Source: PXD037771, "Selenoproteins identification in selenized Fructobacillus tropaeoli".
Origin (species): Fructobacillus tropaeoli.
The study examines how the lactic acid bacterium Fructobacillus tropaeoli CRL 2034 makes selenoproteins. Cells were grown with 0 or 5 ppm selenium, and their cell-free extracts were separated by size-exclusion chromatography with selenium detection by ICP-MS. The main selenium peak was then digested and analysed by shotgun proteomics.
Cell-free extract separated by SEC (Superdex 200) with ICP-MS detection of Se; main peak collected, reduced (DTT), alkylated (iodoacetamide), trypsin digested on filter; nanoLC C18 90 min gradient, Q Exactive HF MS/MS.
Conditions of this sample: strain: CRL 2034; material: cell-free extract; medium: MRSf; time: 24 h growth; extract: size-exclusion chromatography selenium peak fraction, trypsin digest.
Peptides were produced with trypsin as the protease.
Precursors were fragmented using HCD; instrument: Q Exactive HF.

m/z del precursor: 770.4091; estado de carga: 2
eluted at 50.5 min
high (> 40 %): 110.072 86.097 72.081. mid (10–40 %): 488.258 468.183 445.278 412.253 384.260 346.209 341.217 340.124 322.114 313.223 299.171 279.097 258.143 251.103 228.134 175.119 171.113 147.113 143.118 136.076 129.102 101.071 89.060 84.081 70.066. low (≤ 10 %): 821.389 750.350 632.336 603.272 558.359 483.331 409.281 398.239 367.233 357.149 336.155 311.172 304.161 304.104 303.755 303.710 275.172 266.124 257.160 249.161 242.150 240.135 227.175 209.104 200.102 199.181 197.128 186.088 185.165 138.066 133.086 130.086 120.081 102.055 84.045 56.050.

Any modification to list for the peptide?
No modification to report.

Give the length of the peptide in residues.
16 amino acid residues.

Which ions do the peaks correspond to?
y1 +R = 175.119; y5 = 488.258; y7 +FD = 750.350; y8 +A = 821.389; b2 +GI = 171.113; b3 +G = 228.134; b4 +L = 341.217; b5 +A = 412.253; a2 = 143.118; a4 = 313.223; a5 = 384.260; internal AGA = 200.102; internal GLA = 242.150; V immonium = 72.081; L/I immonium = 86.097; H immonium = 110.072; F immonium = 120.081

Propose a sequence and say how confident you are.
GIGLAVAHAFDNAGAR
Confidence in the match: near certain